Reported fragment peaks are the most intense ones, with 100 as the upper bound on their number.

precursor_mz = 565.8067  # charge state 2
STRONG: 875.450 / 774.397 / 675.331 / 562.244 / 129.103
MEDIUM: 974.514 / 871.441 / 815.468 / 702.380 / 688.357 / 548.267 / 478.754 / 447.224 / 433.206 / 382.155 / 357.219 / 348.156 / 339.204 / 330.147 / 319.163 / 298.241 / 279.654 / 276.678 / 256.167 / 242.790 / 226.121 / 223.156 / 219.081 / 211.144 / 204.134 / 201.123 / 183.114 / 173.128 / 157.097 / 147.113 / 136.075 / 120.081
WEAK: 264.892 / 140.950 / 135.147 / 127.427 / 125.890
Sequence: GVVTVIENDGK
Assignment confidence: confident, 99%
Modified residues: none
Theoretical neutral mass: 1129.5979 Da
Error: +0.8 ppm
Bonds covered: 9 of 10
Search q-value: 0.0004
Species: Trichoplusia ni
Measured neutral mass: 1129.599 Da
Assignments:
- 875.450: y8
- 675.331: y6
- 129.103: a2
- 774.397: y7
- 562.244: y5
- 157.097: b2
- 201.123: internal-VT
- 173.128: internal-VT-CO
- 433.206: y4
- 339.204: b4-H2O
- 974.514: y9
- 204.134: y2
- 256.167: b3
- 183.114: internal-VT-H2O
- 319.163: y3
- 147.113: y1
- 478.754: y9-H2O++
- 357.219: b4

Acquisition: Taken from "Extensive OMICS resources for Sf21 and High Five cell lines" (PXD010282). Species listed for the study: Spodoptera frugiperda and Trichoplusia ni. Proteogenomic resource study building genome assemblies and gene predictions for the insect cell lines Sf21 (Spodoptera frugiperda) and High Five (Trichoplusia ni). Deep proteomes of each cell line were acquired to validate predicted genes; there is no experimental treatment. Protein cleavage by trypsin. Charge deconvolution was applied to those fragments whose charge was readable.